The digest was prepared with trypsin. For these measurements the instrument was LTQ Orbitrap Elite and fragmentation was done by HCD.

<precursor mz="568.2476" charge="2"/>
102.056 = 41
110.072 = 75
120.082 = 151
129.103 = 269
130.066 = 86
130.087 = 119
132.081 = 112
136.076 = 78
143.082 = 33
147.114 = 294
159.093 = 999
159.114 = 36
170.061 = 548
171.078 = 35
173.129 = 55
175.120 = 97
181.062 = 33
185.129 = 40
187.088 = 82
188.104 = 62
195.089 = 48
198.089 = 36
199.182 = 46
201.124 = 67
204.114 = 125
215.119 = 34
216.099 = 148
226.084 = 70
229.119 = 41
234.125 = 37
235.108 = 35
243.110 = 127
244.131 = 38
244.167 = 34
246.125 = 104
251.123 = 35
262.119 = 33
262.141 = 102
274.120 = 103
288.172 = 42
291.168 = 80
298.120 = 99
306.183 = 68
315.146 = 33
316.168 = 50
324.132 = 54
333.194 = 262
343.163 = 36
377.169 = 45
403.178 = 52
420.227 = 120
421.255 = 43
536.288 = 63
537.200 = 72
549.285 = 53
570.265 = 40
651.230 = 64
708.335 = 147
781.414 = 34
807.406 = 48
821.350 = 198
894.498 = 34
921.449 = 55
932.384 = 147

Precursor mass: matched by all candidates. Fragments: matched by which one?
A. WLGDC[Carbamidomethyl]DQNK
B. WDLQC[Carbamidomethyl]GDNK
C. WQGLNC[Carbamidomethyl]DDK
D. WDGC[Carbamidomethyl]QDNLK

C; WQGLNC[Carbamidomethyl]DDK.

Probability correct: 99%
Fragment matches:
ion	m/z
immonium W	159.093
y1+	147.114
y1-H2O+	129.103
y7+	821.350
y8-NH3+	932.384
y1-NH3+	130.087
y2+	262.141
b2-NH3+	298.120
y4+	537.200
y3+	377.169
y2-H2O+	244.131
b2+	315.146